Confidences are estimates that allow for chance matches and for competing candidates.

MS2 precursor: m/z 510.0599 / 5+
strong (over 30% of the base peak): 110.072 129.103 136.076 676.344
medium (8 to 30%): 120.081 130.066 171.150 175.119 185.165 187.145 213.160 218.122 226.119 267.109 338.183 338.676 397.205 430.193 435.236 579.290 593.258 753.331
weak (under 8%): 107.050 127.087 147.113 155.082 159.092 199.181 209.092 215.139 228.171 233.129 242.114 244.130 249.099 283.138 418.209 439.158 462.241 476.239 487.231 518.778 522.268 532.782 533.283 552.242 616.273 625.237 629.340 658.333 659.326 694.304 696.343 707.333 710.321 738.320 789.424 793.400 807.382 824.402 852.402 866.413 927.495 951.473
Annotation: 175.119 = y1 +R, 338.183 = y2 +Y, 435.236 = y3 +P, 218.122 = y3++, 522.268 = y4 +S, 579.290 = y5 +G, 676.344 = y6 +P, 338.676 = y6++, 789.424 = y7 +I, 707.333 = y12++, 244.130 = b2 +DK, 430.193 = b4 +GE, 593.258 = b5 +Y, 694.304 = b6 +T, 418.209 = y3-NH3, 658.333 = y6-H2O, 226.119 = b2-H2O, 283.138 = b3-H2O, 127.087 = internal PG-CO, 155.082 = internal PG, 185.165 = internal LV-CO, 187.145 = internal TL-CO, 213.160 = internal LV, 215.139 = internal TL, 228.171 = internal VK, 242.114 = internal PGS, 249.099 = internal EH-H2O, 267.109 = internal EH, 439.158 = internal GDEH, 487.231 = internal KWGD, 110.072 = immonium H, 136.076 = immonium Y, 159.092 = immonium W
Top hit: DKGEYTLVVKWGDEHIPGSPYR
Confidence in the match: firm, 99%
Modifications: none | Elemental formula: C116H172N30O35 | Error: +1.2 ppm | Bonds covered: 12 of 21 | Species: Homo sapiens

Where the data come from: The sample was obtained from Homo sapiens. The study maps proteome changes in primary human peripheral blood mononuclear cells upon inflammatory stimulation and subsequent dexamethasone treatment. This dataset holds the nuclear protein fraction of untreated control cells from three donors, each split into four fractions and measured twice. Digested with trypsin. Fragmentation used: HCD.